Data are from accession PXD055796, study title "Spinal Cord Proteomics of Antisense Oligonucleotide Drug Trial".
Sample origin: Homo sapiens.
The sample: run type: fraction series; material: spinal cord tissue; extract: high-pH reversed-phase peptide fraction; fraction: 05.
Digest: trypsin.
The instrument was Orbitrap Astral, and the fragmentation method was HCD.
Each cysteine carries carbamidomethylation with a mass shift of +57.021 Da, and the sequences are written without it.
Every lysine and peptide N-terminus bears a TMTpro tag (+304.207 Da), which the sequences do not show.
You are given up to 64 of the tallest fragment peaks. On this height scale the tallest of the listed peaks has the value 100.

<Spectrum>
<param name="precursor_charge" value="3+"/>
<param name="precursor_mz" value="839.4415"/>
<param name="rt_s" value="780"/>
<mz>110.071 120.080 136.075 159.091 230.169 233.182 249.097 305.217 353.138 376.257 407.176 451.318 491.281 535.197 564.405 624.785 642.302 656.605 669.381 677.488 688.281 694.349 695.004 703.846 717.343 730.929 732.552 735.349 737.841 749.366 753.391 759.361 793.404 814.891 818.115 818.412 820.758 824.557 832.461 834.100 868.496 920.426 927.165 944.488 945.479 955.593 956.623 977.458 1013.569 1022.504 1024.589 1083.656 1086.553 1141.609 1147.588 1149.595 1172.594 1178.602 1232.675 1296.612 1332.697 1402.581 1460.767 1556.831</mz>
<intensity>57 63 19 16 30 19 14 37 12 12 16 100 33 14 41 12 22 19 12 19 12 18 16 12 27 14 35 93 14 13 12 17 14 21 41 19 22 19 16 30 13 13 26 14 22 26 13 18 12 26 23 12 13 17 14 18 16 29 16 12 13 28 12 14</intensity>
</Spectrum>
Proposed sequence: ADEDPIM[+15.9949]GFHQMFLLK
Estimated probability: 0.99
Other contenders: none
Modifications: oxidation on M7
Mass error: -2.9 ppm
Matched intensity: 44%
Cleavages seen: 11 of 15
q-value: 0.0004
Protein's organism: Homo sapiens
Measured neutral mass: 2515.303 Da
Order taken from the database: E3-D4, P5-I6, M7-F9
Annotated peaks: 451.318 (y1), 564.405 (y2), 677.488 (y3), 824.557 (y4), 955.593 (y5), 1083.656 (y6), 376.257 (b1), 491.281 (b2), 735.349 (b4), 945.479 (b6), 1296.612 (b9), 717.343 (b10²⁺), 920.426 (b13²⁺), 818.115 (prec-CH4SO³⁺), 407.176 (QMF internal), 110.071 (H immonium), 120.080 (F immonium), 305.217 (tag ion)